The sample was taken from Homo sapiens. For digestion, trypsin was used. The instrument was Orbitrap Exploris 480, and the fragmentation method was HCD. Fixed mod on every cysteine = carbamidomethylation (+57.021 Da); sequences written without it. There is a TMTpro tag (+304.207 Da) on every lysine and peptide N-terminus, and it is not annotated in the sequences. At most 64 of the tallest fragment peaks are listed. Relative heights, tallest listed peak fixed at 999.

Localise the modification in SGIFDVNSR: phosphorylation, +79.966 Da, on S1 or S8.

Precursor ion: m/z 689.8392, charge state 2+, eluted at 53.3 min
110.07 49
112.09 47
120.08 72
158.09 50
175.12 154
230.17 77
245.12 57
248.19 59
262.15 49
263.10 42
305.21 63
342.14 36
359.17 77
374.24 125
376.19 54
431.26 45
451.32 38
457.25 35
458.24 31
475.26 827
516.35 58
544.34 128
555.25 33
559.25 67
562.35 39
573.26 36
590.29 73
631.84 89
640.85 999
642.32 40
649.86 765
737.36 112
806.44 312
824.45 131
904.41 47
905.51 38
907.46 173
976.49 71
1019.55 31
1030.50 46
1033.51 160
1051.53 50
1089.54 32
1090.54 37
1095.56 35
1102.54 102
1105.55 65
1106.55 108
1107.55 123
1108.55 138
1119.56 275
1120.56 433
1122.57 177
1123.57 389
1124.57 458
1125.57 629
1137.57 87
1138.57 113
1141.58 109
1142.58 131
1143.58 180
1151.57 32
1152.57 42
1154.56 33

Modification site S1, peptide S[+79.9663]GIFDVNSR. S1 accounts for y4+ at 475.26, y6+ at 737.36 and y8+ at 907.46, which S8 cannot do.

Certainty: 0.99
Assigned peaks:
immonium R-NH3: 112.09
immonium F: 120.08
y1-NH3+: 158.09
y1+: 175.12
y2-NH3+: 245.12
y2+: 262.15
whole tag: 305.21
y3-NH3+: 359.17
y3+: 376.19
b2-H3PO4+: 431.26
y4-H2O+: 457.25
y4-NH3+: 458.24
y4+: 475.26
b3-H3PO4+: 544.34
y5-NH3+: 573.26
y5+: 590.29
p-H3PO4++: 640.85
b3+: 642.32
y6+: 737.36
b5-H3PO4+: 806.44
b5+: 904.41
b6-H3PO4+: 905.51
y8+: 907.46
b7-H3PO4+: 1019.55